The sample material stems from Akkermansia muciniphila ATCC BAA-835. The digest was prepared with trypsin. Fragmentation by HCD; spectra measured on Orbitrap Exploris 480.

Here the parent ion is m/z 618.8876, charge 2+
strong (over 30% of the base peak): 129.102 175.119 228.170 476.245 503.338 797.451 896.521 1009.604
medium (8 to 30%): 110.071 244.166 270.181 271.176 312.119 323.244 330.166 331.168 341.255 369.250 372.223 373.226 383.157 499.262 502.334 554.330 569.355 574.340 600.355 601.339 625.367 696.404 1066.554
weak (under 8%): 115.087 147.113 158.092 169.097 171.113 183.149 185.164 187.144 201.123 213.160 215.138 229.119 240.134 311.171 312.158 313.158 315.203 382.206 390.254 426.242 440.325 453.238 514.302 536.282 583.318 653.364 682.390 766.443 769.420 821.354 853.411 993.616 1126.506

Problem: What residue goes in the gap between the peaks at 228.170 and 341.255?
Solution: The gap is 113.085, which matches leucine or isoleucine (L/I), residue mass 113.084.

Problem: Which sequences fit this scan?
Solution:
#1 VKLVTLQPNPK (99%)

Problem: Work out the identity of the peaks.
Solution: y1+ +K 147.113; y2+ +P 244.166; y5+ +QPN 583.318; y6+ +L 696.404; y7+ +T 797.451; y8+ +V 896.521; y9+ +L 1009.604; y10++ +K 569.355; b2+ +VK 228.170; b3+ +L 341.255; b4+ +V 440.325; b9+ 993.616; y1-H2O+ 129.102; b3-H2O+ 323.244

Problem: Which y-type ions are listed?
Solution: y1, y2, y5, y6, y7, y8, y9 and y10.

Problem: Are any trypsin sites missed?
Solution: The number of missed sites is 1: after K2.

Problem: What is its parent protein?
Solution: Enterotoxin (AMLFYP55_02508, A0A6N2TD68), residues 101 to 111.

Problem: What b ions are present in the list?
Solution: b2, b3, b4 and b9.